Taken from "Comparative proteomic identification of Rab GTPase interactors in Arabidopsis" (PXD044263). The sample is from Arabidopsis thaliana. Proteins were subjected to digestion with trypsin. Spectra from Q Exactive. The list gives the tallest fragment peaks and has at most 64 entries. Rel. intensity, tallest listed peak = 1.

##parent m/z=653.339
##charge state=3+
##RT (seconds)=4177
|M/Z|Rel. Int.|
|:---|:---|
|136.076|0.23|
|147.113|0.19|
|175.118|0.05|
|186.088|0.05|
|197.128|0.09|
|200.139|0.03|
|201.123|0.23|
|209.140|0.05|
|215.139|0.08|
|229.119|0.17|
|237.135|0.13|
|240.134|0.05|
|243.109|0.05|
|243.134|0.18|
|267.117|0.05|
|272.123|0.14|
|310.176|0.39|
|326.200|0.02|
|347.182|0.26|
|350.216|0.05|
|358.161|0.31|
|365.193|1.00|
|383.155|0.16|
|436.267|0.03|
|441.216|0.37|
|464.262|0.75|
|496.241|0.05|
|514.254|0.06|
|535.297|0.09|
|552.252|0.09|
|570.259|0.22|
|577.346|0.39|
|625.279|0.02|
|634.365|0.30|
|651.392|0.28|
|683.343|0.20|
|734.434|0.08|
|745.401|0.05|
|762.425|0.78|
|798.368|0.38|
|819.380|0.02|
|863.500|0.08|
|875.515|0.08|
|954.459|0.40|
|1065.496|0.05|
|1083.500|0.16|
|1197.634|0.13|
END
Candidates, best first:
#1 NLHVLGQIEGVDLEMYK (99%)
Formula: C87H140N22O27S; Calculated mass: 1956.9979 Da; Share of listed intensity explained: 87%; Cleavages seen: 13 of 16; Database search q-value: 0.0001; Measured neutral mass: 1956.995 Da; Order taken from the database: N1-H3, G10-V11
Ion assignments: 365.19 -> b3, 762.43 -> b7, 464.26 -> b4, 954.46 -> y8, 577.35 -> b5, 310.18 -> y2, 798.37 -> y6, 441.22 -> y3, 358.16 -> internal DLE, 634.37 -> b6, 347.18 -> b3-H2O, 136.08 -> Y immonium, 201.12 -> internal DL-CO, 570.26 -> y4, 683.34 -> y5, 147.11 -> y1, 243.13 -> internal IE, 229.12 -> internal DL, 1083.50 -> y9, 272.12 -> internal GVD, 237.14 -> internal HV, 552.25 -> y4-H2O, 875.52 -> b8, 215.14 -> internal IE-CO, 734.43 -> a7, 209.14 -> internal HV-CO, 186.09 -> internal GQ, 745.40 -> b7-NH3, 350.22 -> internal LHV, 1065.50 -> y9-H2O, 436.27 -> a4, 200.14 -> a2